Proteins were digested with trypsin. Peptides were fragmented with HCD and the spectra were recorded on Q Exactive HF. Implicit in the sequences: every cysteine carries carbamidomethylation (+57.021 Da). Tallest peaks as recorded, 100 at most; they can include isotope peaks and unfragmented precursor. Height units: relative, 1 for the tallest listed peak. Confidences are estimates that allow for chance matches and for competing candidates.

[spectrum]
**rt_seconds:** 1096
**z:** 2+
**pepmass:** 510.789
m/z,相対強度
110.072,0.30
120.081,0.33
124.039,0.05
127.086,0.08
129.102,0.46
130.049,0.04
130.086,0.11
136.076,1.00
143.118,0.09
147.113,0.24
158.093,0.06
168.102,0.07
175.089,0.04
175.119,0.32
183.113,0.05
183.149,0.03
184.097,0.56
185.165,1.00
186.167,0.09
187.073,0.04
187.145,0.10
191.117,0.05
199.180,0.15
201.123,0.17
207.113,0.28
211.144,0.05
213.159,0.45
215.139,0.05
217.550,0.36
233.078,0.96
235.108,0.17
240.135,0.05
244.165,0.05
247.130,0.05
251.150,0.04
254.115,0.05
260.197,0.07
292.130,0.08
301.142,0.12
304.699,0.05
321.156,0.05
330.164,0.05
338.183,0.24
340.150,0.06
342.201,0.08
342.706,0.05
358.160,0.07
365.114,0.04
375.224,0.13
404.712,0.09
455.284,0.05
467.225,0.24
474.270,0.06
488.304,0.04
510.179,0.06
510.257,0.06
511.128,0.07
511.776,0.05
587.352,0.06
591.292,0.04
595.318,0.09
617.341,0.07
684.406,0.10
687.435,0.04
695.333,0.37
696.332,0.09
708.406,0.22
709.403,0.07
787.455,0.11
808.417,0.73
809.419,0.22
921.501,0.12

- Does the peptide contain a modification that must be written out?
  Affirmative: succinylation on K4.

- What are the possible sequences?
  1. VLLK(succ)EYR (confident)

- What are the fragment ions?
  136.076 Y immonium; 158.093 y1-NH3; 175.119 y1; 185.165 a2; 186.167 a2 M+1; 213.159 b2; 321.156 y2-NH3; 330.164 internal K(succ)E-CO; 338.183 y2; 340.150 internal K(succ)E-H2O; 342.201 b5++; 342.706 b5++ M+1; 358.160 internal K(succ)E; 404.712 y5++; 455.284 internal LLK(succ); 467.225 y3; 695.333 y4; 696.332 y4 M+1; 808.417 y5; 809.419 y5 M+1; 921.501 y6

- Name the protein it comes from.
  Phosphatidylinositol transfer protein alpha isoform (Pitpna, P53810), residues 2 to 8 (other genes whose proteins hold it: 1).

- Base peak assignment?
  The peak at m/z 136.076 is Y immonium: the immonium ion of tyrosine.